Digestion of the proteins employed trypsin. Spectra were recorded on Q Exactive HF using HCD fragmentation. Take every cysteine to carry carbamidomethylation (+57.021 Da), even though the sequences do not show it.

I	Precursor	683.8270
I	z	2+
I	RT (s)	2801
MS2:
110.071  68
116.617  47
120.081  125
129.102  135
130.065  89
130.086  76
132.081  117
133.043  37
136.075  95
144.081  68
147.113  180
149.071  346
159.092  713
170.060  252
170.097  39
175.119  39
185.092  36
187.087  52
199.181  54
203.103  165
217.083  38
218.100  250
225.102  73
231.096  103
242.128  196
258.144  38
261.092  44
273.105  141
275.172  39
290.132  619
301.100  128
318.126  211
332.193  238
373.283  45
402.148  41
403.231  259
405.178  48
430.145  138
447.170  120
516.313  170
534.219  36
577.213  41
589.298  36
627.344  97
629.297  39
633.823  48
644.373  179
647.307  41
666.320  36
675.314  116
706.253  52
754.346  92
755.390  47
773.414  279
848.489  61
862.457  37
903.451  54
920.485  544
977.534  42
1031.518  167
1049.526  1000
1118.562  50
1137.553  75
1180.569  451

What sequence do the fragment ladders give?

From precursor m/z 683.8270 and charge 2+, the neutral mass comes to 1365.639 Da.

y series, reading in from the C-terminus, initial value water plus a proton (19.018):
y1 147.113: +128.095 = K
y2 275.172: +128.059 = Q
y3 332.193: +57.021 = G
y4 403.231: +71.038 = A
y5 516.313: +113.082 = L/I
y6 644.373: +128.060 = Q
y7 773.414: +129.041 = E
y8 920.485: +147.071 = F
y9 1049.526: +129.041 = E
y10 1180.569: +131.043 = M
Taking the last y ion from MH+ leaves 186.08 = W

In the b series, reading runs from the N-terminus and begins at a proton (1.007):
b2 318.126: +317.119 = tentatively M + W, order unknown
b3 447.170: +129.044 = E

The peptide WMEFEQLAGQK is the match, with a theoretical mass of 1365.639 Da. Telling L from I takes more than these masses.

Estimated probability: 99%
Peak assignments: 147.113 is y1 +K; 275.172 is y2 +Q; 332.193 is y3 +G; 403.231 is y4 +A; 516.313 is y5 +L; 644.373 is y6 +Q; 773.414 is y7 +E; 920.485 is y8 +F; 1049.526 is y9 +E; 1180.569 is y10 +M; 318.126 is b2 +WM; 447.170 is b3 +E; 129.102 is y1-18; 130.086 is y1-17; 258.144 is y2-17; 627.344 is y6-17; 903.451 is y8-17; 1031.518 is y9-18; 290.132 is a2; 675.314 is precursor-17^2+; 261.092 is internal ME; 405.178 is internal FEQ; 534.219 is internal EFEQ; 120.081 is Imm-F; 159.092 is Imm-W